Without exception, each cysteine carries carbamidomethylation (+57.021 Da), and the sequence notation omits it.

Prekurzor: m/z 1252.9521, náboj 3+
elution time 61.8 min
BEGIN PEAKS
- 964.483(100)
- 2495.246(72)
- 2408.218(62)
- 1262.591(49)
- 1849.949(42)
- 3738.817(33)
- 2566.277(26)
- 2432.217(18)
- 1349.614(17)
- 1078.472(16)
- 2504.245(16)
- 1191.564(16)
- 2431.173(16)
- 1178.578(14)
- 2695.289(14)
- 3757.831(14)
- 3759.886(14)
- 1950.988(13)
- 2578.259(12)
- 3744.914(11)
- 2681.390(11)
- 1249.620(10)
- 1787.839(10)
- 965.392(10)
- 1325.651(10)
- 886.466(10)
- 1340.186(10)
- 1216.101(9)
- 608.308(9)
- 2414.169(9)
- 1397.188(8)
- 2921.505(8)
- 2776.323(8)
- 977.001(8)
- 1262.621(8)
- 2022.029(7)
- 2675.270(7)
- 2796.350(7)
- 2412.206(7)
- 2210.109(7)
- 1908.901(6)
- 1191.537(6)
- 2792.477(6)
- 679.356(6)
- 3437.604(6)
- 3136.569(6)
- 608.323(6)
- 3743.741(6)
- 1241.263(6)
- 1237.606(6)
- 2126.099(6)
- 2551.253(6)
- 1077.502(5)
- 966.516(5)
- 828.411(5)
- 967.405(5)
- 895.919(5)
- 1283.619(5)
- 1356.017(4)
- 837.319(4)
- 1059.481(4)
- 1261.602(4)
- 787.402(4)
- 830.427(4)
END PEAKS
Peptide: N(+0.98)GTFEASEQILASPTSTATPVTNLFDVPSTAYNGVR [0.60] or NGTFEASEQ(+0.98)ILASPTSTATPVTNLFDVPSTAYNGVR [0.15]
Neutral mass: 3755.834 Da
Interpreted peaks for the first candidate:
608.31 → y5
679.36 → y6
837.32 → b8
964.48 → y9
965.39 → b9
1078.47 → b10
1178.58 → y11
1191.56 → b11
1262.59 → b12
1325.65 → y12
1340.19 → y26++
1349.61 → b13
1849.95 → y17
1950.99 → y18
2022.03 → y19
2210.11 → y21
2408.22 → y23
2414.17 → b24-H2O
2432.22 → b24
2495.25 → y24
2566.28 → y25
2776.32 → b27-NH3
2792.48 → y27
3136.57 → y30

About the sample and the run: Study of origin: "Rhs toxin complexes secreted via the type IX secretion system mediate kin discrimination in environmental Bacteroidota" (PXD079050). Material from Chryseobacterium nematophagum was analysed. Cleaved with trypsin. Mass spectrometer used: timsTOF HT.